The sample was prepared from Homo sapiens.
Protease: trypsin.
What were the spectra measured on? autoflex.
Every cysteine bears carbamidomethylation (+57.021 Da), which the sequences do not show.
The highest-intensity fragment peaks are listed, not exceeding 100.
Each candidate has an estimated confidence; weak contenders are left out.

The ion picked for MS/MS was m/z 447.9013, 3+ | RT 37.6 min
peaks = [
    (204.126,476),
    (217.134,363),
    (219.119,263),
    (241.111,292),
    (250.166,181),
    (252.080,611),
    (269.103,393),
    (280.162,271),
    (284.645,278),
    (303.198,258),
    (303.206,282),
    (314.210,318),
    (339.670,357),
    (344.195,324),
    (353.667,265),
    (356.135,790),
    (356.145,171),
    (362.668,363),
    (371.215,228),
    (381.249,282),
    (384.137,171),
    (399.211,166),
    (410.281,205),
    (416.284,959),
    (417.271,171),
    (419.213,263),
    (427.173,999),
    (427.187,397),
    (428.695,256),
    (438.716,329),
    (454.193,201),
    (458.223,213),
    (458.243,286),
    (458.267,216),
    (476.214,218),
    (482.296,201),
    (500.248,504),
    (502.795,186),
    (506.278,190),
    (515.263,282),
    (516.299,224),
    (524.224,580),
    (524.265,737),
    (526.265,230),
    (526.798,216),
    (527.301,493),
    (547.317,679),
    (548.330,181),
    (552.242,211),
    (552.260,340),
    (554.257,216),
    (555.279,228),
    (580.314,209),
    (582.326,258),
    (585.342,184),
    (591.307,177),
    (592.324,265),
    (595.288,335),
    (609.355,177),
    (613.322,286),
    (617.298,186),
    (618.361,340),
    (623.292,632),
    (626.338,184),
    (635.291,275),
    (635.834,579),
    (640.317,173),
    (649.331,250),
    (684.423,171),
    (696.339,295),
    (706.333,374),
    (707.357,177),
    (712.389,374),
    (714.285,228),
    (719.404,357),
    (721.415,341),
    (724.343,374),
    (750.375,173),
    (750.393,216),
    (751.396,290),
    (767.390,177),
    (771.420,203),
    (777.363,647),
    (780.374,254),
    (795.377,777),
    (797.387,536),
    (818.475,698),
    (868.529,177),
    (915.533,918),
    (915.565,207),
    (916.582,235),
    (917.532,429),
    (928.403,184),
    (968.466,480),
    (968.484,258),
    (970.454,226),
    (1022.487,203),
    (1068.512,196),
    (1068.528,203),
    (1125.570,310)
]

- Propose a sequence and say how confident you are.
  ASMHPVTAMLVGK, almost certain

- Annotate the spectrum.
  303.206 → y3
344.195 → int MLV
353.667 → b7-H2O++
356.135 → int SMH
362.668 → b7++
416.284 → y4
427.173 → b4
458.267 → y9++
500.248 → int PVTAM
524.224 → b5
526.798 → y10++
547.317 → y5
592.324 → y11++
618.361 → y6
623.292 → b6
635.834 → y12++
706.333 → b7-H2O
719.404 → y7
724.343 → b7
777.363 → b8-H2O
795.377 → b8
818.475 → y8
915.533 → y9

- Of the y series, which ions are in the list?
  y3, y4, y5, y6, y7, y8, y9, y10, y11 and y12.

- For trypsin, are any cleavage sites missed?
  Zero.